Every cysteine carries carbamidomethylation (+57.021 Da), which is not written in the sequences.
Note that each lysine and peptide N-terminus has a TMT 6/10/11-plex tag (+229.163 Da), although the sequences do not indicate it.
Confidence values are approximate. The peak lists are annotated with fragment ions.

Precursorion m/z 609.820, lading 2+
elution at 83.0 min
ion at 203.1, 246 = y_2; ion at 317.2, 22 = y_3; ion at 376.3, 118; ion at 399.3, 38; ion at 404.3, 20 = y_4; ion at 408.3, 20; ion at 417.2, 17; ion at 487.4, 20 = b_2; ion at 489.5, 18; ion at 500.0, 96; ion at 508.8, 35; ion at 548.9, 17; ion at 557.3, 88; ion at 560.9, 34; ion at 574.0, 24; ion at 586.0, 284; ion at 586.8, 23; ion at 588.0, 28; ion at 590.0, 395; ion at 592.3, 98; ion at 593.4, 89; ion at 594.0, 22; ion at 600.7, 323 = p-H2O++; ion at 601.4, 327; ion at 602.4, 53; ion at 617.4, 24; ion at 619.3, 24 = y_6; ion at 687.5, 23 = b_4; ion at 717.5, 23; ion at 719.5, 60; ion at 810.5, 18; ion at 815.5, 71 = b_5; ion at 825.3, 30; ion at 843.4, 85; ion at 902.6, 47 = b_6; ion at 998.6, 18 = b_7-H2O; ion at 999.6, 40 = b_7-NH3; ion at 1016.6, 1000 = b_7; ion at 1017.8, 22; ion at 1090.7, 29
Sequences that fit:
- WALSQSNPS: firm
Modified residues: only the fixed ones | Matched intensity: 47% | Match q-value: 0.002 | From protein: Transitional endoplasmic reticulum ATPase (VCP, P55072) | Protein positions: 454-462 | Taxon: Homo sapiens | Termini: one end was not made by the enzyme | Stretches of unproven order: W1-A2, P8-S9

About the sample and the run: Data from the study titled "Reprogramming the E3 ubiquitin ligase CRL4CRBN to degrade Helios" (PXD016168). The sample material stems from Homo sapiens. The sample: run type: fraction series; strain: Jurkat; material: cells; health: T-cell acute lymphoblastic leukemia cell line; time: 4 hours; tmt channels: vehicle (DMSO) x3, ALV1 1 µM, ALV2 1 µM; fraction: 21. Proteolysis was carried out with trypsin. Measured on Orbitrap Fusion Lumos (CID). Fragments were measured at unit resolution, so match them within 0.5 m/z.